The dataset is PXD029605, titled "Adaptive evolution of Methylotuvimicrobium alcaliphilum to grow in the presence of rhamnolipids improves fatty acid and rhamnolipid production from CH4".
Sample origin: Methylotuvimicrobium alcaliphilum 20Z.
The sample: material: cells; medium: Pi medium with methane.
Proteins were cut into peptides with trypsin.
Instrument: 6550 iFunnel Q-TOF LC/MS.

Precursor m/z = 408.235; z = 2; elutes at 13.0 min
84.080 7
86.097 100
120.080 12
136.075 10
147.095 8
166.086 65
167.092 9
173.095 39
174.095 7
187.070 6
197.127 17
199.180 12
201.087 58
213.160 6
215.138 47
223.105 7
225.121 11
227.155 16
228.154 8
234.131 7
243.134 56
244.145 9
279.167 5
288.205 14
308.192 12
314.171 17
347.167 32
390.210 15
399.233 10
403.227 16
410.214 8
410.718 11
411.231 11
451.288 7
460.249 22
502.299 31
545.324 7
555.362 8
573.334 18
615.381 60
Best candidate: AEIVDIR (prob. 95%)
Mods: none
Calculated monoisotopic mass: 814.4549 Da
Share of listed intensity explained: 53%
Bonds covered: 4 of 6
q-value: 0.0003
Protein: Enolase (eno, G4SXV6)
Location: 2-8
Organism: Methylotuvimicrobium alcaliphilum
Stretches of unproven order: A1-E2, I6-R7
Annotated peaks: imm. L/I 86.097; y5 615.381; b2 201.087; int(EI) 243.134; int(EI-CO) 215.138; y4 502.299; b3 314.171; y3 403.227; y2 288.205; y5++ 308.192; int(EI-H2O) 225.121; p-H2O++ 399.233; int(IV) 213.160